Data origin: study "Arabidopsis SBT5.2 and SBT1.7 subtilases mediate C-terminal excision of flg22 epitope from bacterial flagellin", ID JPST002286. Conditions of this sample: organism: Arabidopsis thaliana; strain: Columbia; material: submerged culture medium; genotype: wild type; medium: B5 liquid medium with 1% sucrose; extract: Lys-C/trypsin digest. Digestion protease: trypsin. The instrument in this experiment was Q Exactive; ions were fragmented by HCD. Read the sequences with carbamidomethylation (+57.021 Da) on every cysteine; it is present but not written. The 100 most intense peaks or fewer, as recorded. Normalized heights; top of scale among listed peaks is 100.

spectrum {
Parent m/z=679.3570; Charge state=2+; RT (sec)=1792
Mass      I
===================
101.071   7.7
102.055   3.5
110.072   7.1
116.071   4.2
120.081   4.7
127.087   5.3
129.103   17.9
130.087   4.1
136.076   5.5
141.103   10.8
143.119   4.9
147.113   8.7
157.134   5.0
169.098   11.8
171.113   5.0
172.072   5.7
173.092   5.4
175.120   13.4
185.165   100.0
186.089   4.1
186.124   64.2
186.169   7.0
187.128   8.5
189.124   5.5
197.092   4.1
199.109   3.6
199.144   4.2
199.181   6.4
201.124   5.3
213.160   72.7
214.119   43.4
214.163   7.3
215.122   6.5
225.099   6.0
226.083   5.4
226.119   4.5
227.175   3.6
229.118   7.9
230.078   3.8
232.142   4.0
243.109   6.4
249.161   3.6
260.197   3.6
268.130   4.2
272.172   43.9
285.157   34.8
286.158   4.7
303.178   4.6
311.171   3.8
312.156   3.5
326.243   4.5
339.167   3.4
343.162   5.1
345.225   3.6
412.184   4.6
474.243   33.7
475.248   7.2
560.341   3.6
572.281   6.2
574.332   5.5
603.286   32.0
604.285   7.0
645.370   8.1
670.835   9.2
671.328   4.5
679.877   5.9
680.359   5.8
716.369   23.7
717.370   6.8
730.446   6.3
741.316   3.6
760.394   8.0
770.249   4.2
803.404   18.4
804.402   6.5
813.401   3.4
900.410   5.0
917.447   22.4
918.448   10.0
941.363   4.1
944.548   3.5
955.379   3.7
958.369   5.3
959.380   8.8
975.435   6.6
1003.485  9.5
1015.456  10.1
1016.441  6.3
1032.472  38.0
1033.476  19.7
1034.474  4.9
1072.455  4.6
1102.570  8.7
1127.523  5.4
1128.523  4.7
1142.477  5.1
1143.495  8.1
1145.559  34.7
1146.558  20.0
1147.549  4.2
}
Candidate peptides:
* VIIDNSLEGNQR [0.99]
Molecular formula: C56H96N18O21
Error: -0.2 ppm
Bonds covered: 9 of 11
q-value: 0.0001
Order taken from the database: V1-I2, G9-N10
Identified fragments: 101.071 (imm Q) | 102.055 (imm E) | 172.072 (internal GN) | 175.120 (y1) | 185.165 (a2) | 186.169 (a2 13C) | 199.181 (internal II-CO) | 201.124 (internal SL) | 213.160 (b2) | 214.163 (b2 13C) | 227.175 (internal II) | 229.118 (internal ID) | 230.078 (internal DN) | 243.109 (internal NQ) | 303.178 (y2) | 326.243 (b3) | 343.162 (internal IDN) | 474.243 (y4) | 475.248 (y4 13C) | 603.286 (y5) | 604.285 (y5 13C) | 716.369 (y6) | 717.370 (y6 13C) | 803.404 (y7) | 804.402 (y7 13C) | 917.447 (y8) | 918.448 (y8 13C) | 1015.456 (y9-NH3) | 1032.472 (y9) | 1033.476 (y9 13C) | 1034.474 (y9 13C2) | 1145.559 (y10) | 1146.558 (y10 13C)